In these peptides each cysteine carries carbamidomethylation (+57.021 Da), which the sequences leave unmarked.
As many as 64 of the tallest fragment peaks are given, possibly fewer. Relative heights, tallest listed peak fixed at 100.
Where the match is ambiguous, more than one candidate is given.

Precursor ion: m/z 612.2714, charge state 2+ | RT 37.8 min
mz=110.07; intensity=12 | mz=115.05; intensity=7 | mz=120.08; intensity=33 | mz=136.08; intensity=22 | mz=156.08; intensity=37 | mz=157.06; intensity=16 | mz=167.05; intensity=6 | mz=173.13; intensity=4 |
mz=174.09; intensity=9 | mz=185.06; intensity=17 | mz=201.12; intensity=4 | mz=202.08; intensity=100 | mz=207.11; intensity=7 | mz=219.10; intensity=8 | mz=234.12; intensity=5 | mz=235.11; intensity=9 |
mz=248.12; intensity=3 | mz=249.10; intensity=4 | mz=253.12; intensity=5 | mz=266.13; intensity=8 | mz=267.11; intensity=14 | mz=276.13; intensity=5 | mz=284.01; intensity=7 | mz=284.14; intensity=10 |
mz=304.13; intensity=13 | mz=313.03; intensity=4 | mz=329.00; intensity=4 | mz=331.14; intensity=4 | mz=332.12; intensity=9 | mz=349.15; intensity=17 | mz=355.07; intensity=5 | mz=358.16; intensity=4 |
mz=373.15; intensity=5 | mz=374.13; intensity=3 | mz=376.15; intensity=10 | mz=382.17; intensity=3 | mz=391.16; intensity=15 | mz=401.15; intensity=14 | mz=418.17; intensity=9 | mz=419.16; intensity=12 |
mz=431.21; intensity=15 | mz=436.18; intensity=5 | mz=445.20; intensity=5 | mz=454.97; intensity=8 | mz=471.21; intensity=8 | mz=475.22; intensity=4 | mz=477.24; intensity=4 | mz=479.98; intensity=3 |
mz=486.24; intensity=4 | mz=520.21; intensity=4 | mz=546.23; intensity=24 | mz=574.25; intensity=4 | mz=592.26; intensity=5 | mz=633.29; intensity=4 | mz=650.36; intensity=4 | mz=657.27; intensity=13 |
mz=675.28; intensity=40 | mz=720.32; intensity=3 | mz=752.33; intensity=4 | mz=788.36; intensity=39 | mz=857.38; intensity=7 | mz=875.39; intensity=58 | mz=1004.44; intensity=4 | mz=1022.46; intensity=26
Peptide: SNFSLEDFQH
Confidence in the match: 0.99
Mods: none; Chemical formula: C54H74N14O19; Explained intensity: 75%; Cleavages seen: 8 of 9; Organism: Homo sapiens; Measured neutral mass: 1222.528 Da; Order not fixed by the main ion series: S1-N2
What each peak is:
mz=110.07; intensity=12; ion=imm(H) | mz=115.05; intensity=7; ion=? | mz=120.08; intensity=33; ion=imm(F) | mz=136.08; intensity=22; ion=? | mz=156.08; intensity=37; ion=y1 | mz=157.06; intensity=16; ion=? | mz=167.05; intensity=6; ion=? | mz=173.13; intensity=4; ion=internal SL-CO |
mz=174.09; intensity=9; ion=a2 | mz=185.06; intensity=17; ion=b2-NH3 | mz=201.12; intensity=4; ion=internal SL | mz=202.08; intensity=100; ion=b2 | mz=207.11; intensity=7; ion=internal FS-CO | mz=219.10; intensity=8; ion=? | mz=234.12; intensity=5; ion=? | mz=235.11; intensity=9; ion=internal FS |
mz=248.12; intensity=3; ion=? | mz=249.10; intensity=4; ion=? | mz=253.12; intensity=5; ion=? | mz=266.13; intensity=8; ion=y2-H2O | mz=267.11; intensity=14; ion=y2-NH3 | mz=276.13; intensity=5; ion=internal FQ | mz=284.01; intensity=7; ion=? | mz=284.14; intensity=10; ion=y2 |
mz=304.13; intensity=13; ion=? | mz=313.03; intensity=4; ion=? | mz=329.00; intensity=4; ion=? | mz=331.14; intensity=4; ion=b3-H2O | mz=332.12; intensity=9; ion=b3-NH3 | mz=349.15; intensity=17; ion=b3 | mz=355.07; intensity=5; ion=? | mz=358.16; intensity=4; ion=internal LED |
mz=373.15; intensity=5; ion=? | mz=374.13; intensity=3; ion=? | mz=376.15; intensity=10; ion=? | mz=382.17; intensity=3; ion=? | mz=391.16; intensity=15; ion=internal DFQ | mz=401.15; intensity=14; ion=? | mz=418.17; intensity=9; ion=b4-H2O | mz=419.16; intensity=12; ion=b4-NH3 |
mz=431.21; intensity=15; ion=y3 | mz=436.18; intensity=5; ion=b4 | mz=445.20; intensity=5; ion=internal SLED | mz=454.97; intensity=8; ion=? | mz=471.21; intensity=8; ion=? | mz=475.22; intensity=4; ion=? | mz=477.24; intensity=4; ion=internal FSLE | mz=479.98; intensity=3; ion=? |
mz=486.24; intensity=4; ion=? | mz=520.21; intensity=4; ion=internal EDFQ | mz=546.23; intensity=24; ion=y4 | mz=574.25; intensity=4; ion=? | mz=592.26; intensity=5; ion=? | mz=633.29; intensity=4; ion=? | mz=650.36; intensity=4; ion=? | mz=657.27; intensity=13; ion=y5-H2O |
mz=675.28; intensity=40; ion=y5 | mz=720.32; intensity=3; ion=? | mz=752.33; intensity=4; ion=? | mz=788.36; intensity=39; ion=y6 | mz=857.38; intensity=7; ion=y7-H2O | mz=875.39; intensity=58; ion=y7 | mz=1004.44; intensity=4; ion=y8-H2O | mz=1022.46; intensity=26; ion=y8

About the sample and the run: The sample under study is from Homo sapiens. How were the ions fragmented? By HCD.